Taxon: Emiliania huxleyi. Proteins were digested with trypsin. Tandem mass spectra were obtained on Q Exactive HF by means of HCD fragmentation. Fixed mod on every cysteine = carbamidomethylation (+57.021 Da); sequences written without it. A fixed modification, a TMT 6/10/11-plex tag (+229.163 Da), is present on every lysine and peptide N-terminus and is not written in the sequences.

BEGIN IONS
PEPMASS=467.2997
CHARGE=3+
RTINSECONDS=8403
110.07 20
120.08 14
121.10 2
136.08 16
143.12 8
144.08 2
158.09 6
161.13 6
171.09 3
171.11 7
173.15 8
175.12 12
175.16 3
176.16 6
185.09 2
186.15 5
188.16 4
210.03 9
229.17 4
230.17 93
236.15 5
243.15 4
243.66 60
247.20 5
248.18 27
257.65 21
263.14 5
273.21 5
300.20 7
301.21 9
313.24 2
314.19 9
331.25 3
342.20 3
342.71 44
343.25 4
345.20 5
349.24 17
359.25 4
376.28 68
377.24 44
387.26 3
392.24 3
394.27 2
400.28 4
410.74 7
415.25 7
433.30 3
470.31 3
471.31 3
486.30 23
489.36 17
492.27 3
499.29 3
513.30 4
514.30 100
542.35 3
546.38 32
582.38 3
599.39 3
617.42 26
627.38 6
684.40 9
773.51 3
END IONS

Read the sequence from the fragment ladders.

Neutral mass 1398.877 Da (precursor m/z 467.2997, 3+).

From a start of water plus a proton (19.018), the y ions read from the C-terminal end:
y1 376.28: +357.26 = K(+229.16)
y2 489.36: +113.08 = L/I
y3 546.38: +57.02 = G
y4 617.42: +71.04 = A
y ion 773.51: +156.09 = a gap that fits R, or G + V (order open)
From the last y ion to the whole peptide (MH+): 626.37 = a gap, left open

b series read N-terminus first; origin at a proton (1.007):
b1 377.24: +376.23 = F with the terminal +229.16
b2 514.30: +137.06 = H
b3 627.38: +113.08 = L/I
b4 684.40: +57.02 = G

From b 684.40, y 617.42 and the neutral mass: 99.07 = V

For the matched peptide, FHIGVAGLK, the calculated mass is 1398.875 Da. The steps do not tell L from I, so the letters chosen there are not shown by the ladders.

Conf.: 0.99
Interpreted peaks: b2 (514.30), tag ion (230.17), y1 (376.28), b4^2 (342.71), b1 (377.24), y3 (546.38), y4 (617.42), a2 (486.30), b2^2 (257.65), Imm-H (110.07), a1 (349.24), y2 (489.36), Imm-F (120.08), b3^2 (314.19), b4 (684.40), int IG-28 (143.12), int IG (171.11), b3 (627.38), y1-17 (359.25), y6 (773.51), a3 (599.39), b5^2 (392.24), y6^2 (387.26)